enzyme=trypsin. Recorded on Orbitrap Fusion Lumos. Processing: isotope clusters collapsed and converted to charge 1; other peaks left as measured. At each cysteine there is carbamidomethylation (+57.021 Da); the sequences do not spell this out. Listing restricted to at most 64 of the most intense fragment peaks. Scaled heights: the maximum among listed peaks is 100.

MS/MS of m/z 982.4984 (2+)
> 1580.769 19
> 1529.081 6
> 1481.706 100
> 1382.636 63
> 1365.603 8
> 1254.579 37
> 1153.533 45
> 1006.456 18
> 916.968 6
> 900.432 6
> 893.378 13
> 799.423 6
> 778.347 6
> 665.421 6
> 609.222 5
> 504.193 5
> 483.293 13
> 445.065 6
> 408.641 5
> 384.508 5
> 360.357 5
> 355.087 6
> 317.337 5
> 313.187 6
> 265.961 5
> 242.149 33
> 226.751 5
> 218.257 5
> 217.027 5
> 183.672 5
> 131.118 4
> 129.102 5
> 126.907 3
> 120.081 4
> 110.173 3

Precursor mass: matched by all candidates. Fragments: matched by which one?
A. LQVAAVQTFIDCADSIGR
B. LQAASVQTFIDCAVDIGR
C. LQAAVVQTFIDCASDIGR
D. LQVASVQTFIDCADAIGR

Answer: C, LQAAVVQTFIDCASDIGR. How many b and y ions does each candidate match? 9 for A, 4 for B, 11 for C and 1 for D.

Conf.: 0.99
Peak labels: y7 778.347, y8 893.378, y9 1006.456, y10 1153.533, y11 1254.579, y12 1382.636, y13 1481.706, y14 1580.769, b2 242.149, b3 313.187, b5 483.293, y12-NH3 1365.603, Imm-F 120.081